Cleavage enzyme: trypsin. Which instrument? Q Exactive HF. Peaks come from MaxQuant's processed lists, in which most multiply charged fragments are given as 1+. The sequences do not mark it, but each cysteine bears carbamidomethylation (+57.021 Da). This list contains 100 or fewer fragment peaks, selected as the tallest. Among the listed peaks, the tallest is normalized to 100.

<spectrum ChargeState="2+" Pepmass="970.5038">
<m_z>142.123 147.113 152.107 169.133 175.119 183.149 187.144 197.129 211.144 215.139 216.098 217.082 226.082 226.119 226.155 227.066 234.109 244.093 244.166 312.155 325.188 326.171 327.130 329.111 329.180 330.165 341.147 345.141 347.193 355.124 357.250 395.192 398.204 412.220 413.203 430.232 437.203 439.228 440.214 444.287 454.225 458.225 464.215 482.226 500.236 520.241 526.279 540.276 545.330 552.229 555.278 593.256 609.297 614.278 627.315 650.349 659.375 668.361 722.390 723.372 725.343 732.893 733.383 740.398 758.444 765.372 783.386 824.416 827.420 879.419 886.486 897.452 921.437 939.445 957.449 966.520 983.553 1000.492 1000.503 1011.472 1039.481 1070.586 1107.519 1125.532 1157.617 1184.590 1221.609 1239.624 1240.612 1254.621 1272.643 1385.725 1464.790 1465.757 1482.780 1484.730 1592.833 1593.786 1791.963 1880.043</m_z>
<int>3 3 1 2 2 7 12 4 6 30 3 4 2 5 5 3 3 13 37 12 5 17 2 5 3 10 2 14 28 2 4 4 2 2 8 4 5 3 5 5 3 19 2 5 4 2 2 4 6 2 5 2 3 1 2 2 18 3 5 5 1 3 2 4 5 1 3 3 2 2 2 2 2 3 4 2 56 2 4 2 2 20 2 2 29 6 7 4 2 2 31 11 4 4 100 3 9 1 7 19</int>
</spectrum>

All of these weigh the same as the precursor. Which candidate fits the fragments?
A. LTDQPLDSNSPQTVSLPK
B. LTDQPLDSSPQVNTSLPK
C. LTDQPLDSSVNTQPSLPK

Best fit: B

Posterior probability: 99%
Annotated peaks: y1 147.11; internal-PL-CO 183.15; a2 187.14; b2-H2O 197.13; internal-PL 211.14; b2 215.14; internal-NT 216.10; internal-TD 217.08; internal-QP 226.12; y2-H2O 226.16; internal-DQ 244.09; y2 244.17; b3-H2O 312.16; internal-PQV 325.19; internal-PLD 326.17; internal-TDQ-H2O 327.13; b3 330.17; internal-DQP 341.15; internal-TDQ 345.14; y3 357.25; internal-SPQV 412.22; internal-PLDS 413.20; a4 430.23; internal-PQVN 439.23; b4-H2O 440.21; y4 444.29; b4 458.23; internal-PLDSS 500.24; internal-PQVNT 540.28; y5 545.33; b5 555.28; b6-H2O 650.35; y6 659.38; b6 668.36; y14-H2O++ 732.89; y14-NH3++ 733.38; y7 758.44; b7-H2O 765.37; b7 783.39; b9-H2O 939.45; b9 957.45; y9-NH3 966.52; y9 983.55; y10 1070.59; y11 1157.62; y12 1272.64; y13 1385.73; y14-NH3 1465.76; y14 1482.78; y15-H2O 1592.83